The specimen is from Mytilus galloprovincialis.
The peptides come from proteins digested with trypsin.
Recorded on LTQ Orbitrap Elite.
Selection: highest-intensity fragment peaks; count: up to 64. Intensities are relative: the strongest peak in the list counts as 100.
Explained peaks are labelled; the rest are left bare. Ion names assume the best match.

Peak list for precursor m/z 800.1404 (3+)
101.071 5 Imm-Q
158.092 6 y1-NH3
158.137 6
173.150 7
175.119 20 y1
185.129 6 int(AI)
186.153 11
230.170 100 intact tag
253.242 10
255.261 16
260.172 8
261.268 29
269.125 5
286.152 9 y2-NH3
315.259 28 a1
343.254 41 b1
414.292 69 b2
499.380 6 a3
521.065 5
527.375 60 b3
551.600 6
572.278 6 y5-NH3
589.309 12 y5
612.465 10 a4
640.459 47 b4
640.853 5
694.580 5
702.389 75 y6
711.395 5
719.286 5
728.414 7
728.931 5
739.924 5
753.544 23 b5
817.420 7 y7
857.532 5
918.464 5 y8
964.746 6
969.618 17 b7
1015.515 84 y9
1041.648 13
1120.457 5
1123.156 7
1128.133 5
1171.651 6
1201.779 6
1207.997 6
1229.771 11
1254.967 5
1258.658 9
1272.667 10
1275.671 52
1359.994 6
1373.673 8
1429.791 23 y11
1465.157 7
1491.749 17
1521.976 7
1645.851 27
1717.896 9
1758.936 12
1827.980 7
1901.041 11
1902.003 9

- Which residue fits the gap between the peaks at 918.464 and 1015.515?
  Spacing 97.051 -> proline (P), residue mass 97.053.

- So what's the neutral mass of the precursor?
  In daltons, 2397.399, from (m/z − 1.00728) × 3.

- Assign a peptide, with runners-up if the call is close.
  * [TMT6plex]-IAIIITDGK[TMT6plex]PTDINATQR, high, 99%

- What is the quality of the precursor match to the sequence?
  The expected m/z is 800.1405, making the error -0.1 ppm.

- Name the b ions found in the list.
  b1, b2, b3, b4, b5 and b7.